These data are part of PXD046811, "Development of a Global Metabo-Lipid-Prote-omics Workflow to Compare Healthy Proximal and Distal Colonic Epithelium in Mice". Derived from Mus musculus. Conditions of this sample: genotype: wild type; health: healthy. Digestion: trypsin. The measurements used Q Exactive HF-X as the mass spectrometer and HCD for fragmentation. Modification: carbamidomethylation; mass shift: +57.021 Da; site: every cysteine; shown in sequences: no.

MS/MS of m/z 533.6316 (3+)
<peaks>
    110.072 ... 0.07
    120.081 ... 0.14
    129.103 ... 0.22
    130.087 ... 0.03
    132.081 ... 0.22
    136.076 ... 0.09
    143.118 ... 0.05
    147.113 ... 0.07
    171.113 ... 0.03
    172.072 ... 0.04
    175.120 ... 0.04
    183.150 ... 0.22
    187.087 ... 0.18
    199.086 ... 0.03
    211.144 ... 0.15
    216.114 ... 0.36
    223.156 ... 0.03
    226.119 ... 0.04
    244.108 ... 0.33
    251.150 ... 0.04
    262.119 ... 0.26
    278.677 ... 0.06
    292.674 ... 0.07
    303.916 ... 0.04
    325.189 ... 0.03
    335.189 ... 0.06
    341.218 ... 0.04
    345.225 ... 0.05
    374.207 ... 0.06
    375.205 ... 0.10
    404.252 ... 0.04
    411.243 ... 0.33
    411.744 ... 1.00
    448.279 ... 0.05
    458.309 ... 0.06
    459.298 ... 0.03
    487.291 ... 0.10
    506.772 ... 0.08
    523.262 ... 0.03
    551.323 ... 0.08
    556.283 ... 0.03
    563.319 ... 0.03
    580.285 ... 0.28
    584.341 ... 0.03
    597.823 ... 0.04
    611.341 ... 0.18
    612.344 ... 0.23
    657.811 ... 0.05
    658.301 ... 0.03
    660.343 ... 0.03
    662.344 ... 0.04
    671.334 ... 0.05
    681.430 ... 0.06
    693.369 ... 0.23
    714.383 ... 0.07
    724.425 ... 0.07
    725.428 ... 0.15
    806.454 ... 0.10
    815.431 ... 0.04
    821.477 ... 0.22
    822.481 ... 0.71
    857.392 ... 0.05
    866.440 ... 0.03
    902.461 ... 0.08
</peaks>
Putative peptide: SKTGLPLSTYFSAVK
ID confidence: 90%
Mods: none
Theoretical neutral mass: 1597.8716 Da
Precursor mass error: +0.9 ppm
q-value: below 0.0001
Fragment matches: y(1) 147.113 | y(4) 404.252 | y(5) 551.323 | y(6) 714.383 | y(7) 815.431 | y(8) 902.461 | b(4) 374.207 | b(5) 487.291 | b(6) 584.341 | b(6)^2 292.674 | y(1)-H2O 129.103 | y(1)-NH3 130.087 | imm F 120.081 | imm Y 136.076
Probably co-isolated: FNIIGFSNR/2 at m/z 534.29, with y(1) 175.120 | b(2) 262.119 | b(3) 375.205 | y(4) 523.262 | y(5) 580.285 | y(6) 693.369 | y(7) 806.454